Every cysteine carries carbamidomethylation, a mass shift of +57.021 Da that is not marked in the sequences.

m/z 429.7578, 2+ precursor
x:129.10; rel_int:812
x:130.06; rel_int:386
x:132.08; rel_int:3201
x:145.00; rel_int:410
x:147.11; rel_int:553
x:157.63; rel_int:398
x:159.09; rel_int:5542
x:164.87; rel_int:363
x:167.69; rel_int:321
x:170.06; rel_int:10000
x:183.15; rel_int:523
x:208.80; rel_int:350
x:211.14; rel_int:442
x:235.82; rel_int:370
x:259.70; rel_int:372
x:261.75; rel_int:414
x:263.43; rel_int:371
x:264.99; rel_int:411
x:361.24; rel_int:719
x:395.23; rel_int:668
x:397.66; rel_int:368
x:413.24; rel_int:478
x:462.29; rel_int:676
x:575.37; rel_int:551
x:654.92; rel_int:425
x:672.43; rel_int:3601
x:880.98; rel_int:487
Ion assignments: 129.10 -> y1-18 | 147.11 -> y1 | 159.09 -> imm(W) | 361.24 -> y3 | 413.24 -> int PITT | 462.29 -> y4 | 575.37 -> y5 | 672.43 -> y6
Proposed peptide: WPITTLK
Confidence: very high
Mods: none
Precursor mass error: -0.0 ppm
Share of listed intensity explained: 39%
Backbone bonds with an ion: 5 of 6
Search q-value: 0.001
From protein: Beta-2-glycoprotein 1 (APOH, F6Z041)
Organism: Equus caballus
Neutral mass: 857.501 Da

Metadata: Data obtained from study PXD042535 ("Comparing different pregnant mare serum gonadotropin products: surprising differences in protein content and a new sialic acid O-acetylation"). Origin (species): Equus caballus. Experimental condition: material: pregnant mare serum gonadotropin product; product: company D. The digestion used trypsin. Acquisition instrument: Q Exactive.